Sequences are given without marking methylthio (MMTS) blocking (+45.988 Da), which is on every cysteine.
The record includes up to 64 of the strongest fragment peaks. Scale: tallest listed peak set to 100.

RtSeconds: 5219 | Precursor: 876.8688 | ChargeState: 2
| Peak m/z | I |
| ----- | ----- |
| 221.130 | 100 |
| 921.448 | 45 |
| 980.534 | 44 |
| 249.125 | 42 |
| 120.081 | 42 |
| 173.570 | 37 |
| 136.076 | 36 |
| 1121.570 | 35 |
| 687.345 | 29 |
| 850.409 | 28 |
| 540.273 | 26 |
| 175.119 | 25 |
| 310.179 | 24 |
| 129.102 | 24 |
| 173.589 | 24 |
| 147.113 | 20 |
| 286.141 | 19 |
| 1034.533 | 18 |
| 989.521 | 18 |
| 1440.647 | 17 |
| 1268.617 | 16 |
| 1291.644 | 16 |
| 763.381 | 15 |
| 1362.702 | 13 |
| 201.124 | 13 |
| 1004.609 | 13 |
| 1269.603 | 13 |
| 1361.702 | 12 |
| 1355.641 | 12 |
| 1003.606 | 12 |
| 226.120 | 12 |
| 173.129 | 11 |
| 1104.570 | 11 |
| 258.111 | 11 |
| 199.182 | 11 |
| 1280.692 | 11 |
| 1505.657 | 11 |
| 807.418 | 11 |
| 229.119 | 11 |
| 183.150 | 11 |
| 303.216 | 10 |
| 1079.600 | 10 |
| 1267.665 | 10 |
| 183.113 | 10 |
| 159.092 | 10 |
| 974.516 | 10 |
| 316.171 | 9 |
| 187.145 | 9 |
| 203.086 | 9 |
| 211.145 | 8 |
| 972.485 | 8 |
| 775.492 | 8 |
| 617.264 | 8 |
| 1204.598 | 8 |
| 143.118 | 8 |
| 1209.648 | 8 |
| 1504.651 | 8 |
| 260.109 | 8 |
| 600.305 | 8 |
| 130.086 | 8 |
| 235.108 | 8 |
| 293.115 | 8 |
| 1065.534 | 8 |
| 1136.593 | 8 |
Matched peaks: {"221.130": "a2", "921.448": "y7", "249.125": "b2", "120.081": "imm(F)", "136.076": "imm(Y)", "1121.570": "y9", "687.345": "y5", "850.409": "y6", "540.273": "y4", "310.179": "y2", "129.102": "y1-18", "147.113": "y1", "1034.533": "y8", "1268.617": "y10", "1291.644": "y11-64", "201.124": "int SL", "1355.641": "y11", "173.129": "int SL-28", "1505.657": "y12+i", "183.113": "int SL-18", "1204.598": "y10-64", "1504.651": "y12", "130.086": "y1-17", "293.115": "int EY"}
Proposed sequence: TFCSM[+15.9949]SLAYFTEYK
Confidence: 0.99
Could also be: none in contention
Chemical formula: C79H113N15O24S3
Cleavages seen: 11 of 13
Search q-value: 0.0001
Protein match: Uncharacterized protein (Gm5570, Q3UYE3)
Location: 51-64
Organism: Mus musculus
Neutral mass: 1751.723 Da

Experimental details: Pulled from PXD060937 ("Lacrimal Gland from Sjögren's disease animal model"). The sample comes from Mus musculus. Conditions of this sample: material: lacrimal gland; strain: BALB/c; health: healthy control; time: 38 weeks of age; extract: urea lysate, S-Trap tryptic digest. Proteins were cut into peptides with trypsin. Instrument used: Orbitrap Fusion ETD. Fragmentation used: HCD.